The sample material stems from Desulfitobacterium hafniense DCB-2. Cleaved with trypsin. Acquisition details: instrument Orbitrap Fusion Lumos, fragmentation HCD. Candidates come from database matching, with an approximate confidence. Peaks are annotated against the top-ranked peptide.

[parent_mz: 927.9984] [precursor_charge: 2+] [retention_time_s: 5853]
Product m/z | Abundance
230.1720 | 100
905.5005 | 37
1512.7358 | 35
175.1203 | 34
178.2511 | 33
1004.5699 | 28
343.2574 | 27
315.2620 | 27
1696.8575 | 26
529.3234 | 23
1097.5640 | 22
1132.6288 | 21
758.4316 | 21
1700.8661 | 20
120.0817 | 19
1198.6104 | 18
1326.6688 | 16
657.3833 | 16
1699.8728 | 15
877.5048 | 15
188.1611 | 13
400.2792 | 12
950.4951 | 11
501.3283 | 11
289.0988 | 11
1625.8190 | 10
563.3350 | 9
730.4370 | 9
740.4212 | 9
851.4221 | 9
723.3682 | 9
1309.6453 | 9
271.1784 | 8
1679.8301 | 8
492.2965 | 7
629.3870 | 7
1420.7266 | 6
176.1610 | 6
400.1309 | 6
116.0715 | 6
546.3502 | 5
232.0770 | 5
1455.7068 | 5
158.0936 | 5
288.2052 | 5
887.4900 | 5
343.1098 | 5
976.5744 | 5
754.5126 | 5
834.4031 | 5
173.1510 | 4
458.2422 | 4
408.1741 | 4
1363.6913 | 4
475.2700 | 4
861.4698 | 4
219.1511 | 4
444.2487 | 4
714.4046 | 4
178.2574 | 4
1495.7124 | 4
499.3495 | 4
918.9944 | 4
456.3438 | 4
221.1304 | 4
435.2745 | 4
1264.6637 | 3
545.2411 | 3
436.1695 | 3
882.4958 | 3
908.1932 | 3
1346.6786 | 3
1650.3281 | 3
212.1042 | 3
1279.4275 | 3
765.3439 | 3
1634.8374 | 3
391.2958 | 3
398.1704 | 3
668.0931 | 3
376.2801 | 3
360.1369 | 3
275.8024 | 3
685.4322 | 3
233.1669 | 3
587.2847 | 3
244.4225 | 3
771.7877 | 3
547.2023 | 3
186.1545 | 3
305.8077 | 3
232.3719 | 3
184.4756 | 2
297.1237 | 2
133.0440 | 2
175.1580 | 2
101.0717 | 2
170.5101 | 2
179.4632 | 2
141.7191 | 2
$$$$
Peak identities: 175.1203 -> y1, 288.2052 -> y2, 435.2745 -> y3, 492.2965 -> y4, 563.3350 -> y5, 723.3682 -> y6, 851.4221 -> y7, 950.4951 -> y8, 1097.5640 -> y9, 1198.6104 -> y10, 1326.6688 -> y11, 1455.7068 -> y12, 1512.7358 -> y13, 343.2574 -> b1, 400.2792 -> b2, 529.3234 -> b3, 657.3833 -> b4, 758.4316 -> b5, 905.5005 -> b6, 1004.5699 -> b7, 1132.6288 -> b8, 1363.6913 -> b10, 1420.7266 -> b11, 158.0936 -> y1-NH3, 271.1784 -> y2-NH3, 475.2700 -> y4-NH3, 834.4031 -> y7-NH3, 1309.6453 -> y11-NH3, 1495.7124 -> y13-NH3, 740.4212 -> b5-H2O, 887.4900 -> b6-H2O, 1346.6786 -> b10-NH3, 315.2620 -> a1, 501.3283 -> a3, 629.3870 -> a4, 730.4370 -> a5, 877.5048 -> a6, 976.5744 -> a7, 918.9944 -> precursor-H2O++, 232.0770 -> int. C[+57.0215]A, 289.0988 -> int. QC[+57.0215], 360.1369 -> int. QC[+57.0215]A, 436.1695 -> int. C[+57.0215]AGF, 101.0717 -> imm(Q), 120.0817 -> imm(F), 133.0440 -> imm(C(cam)), 230.1720 -> whole tag
Likeliest peptide: [+229.1629]-LGEQTFVQC[+57.0215]AGFIR
Confidence: firm, 99%
Other candidates: nothing close
Precursor error: +8.7 ppm | Cleavages seen: 13 of 13 | Source protein: RNA binding S1 domain protein (Dhaf_1388, B8G2C6) | Residues: 528-541 | Taxon: Desulfitobacterium hafniense | Measured neutral mass: 1853.982 Da